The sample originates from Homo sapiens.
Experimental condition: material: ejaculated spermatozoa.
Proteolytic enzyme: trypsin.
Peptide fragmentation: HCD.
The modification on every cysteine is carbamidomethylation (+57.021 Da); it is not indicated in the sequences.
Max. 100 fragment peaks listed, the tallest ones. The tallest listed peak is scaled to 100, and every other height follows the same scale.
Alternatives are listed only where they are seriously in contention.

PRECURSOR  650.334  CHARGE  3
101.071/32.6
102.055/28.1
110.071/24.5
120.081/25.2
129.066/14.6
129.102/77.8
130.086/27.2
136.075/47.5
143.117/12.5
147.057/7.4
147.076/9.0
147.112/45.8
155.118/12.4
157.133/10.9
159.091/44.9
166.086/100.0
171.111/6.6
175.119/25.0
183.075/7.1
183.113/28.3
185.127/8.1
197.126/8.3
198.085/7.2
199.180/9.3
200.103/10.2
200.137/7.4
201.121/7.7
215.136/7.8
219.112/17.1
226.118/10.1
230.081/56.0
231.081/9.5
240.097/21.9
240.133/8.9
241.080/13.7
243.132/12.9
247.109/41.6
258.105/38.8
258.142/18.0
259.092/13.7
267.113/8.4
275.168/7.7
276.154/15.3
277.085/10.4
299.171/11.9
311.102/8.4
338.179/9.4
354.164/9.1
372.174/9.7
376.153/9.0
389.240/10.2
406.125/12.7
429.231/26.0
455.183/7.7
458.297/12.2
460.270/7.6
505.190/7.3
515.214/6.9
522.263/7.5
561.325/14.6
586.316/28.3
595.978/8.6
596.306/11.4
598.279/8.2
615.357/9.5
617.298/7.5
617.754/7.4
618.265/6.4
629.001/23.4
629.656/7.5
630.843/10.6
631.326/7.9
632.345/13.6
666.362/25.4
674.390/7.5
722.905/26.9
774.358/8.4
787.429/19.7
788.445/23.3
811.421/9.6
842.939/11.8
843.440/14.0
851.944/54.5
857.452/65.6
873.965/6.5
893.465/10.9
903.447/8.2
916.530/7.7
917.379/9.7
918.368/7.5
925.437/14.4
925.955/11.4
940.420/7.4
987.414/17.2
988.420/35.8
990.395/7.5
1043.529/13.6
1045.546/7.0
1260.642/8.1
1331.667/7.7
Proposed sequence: VM[Oxidation]EEIASQEKNITALEK (prob. 0.99)
Chemical formula: C82H141N21O31S; Intensity explained: 36%; Cleavages seen: 12 of 16; Observed mass: 1947.980 Da
Annotation:
101.071 Q immonium
102.055 E immonium
129.102 y1-H2O
130.086 y1-NH3
147.112 y1
183.113 b2-CH4SO
219.112 a2
247.109 b2
258.142 y2-H2O
276.154 y2
354.164 int(EEI-H2O)
372.174 int(EEI)
376.153 b3
389.240 y3
406.125 int(M[Oxidation]EE)
460.270 y4
505.190 b4
561.325 y5
629.001 precursor-CH4SO(3+)
630.843 y11(2+)
666.362 y12(2+)
722.905 y13(2+)
787.429 y14(2+)
788.445 y7
842.939 y15-H2O(2+)
843.440 y15-NH3(2+)
851.944 y15(2+)
916.530 y8